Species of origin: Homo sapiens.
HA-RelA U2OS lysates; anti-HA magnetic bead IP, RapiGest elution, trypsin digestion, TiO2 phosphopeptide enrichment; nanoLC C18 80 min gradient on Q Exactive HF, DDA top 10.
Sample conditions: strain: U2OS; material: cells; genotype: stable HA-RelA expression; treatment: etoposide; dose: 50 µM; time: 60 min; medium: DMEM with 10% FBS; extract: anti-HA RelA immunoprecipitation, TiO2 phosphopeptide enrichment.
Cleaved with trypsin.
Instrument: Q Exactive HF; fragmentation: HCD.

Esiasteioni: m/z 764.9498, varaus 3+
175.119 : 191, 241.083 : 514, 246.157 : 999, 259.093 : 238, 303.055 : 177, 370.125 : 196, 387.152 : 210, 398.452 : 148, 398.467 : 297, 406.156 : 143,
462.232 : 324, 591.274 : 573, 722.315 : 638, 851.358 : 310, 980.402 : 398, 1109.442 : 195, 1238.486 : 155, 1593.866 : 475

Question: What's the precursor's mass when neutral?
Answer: Applying (m/z − 1.00728) × 3 yields 2291.828 Da.

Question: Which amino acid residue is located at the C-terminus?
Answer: Arginine [R].

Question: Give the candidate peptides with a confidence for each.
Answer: QEEMNS[+79.9663]QQEEEEMETDAR
Probability: 99%
Could also be: -

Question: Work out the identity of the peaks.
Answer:
- 175.12: y1
- 241.08: b2-NH3
- 246.16: y2
- 259.09: internal EE
- 370.13: b3-NH3
- 387.15: b3
- 462.23: y4
- 591.27: y5
- 722.32: y6
- 851.36: y7
- 980.40: y8
- 1109.44: y9
- 1238.49: y10

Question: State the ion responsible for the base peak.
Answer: The peak at m/z 246.157 comes from y2, that is, the last 2 residues (AR), charge 1+.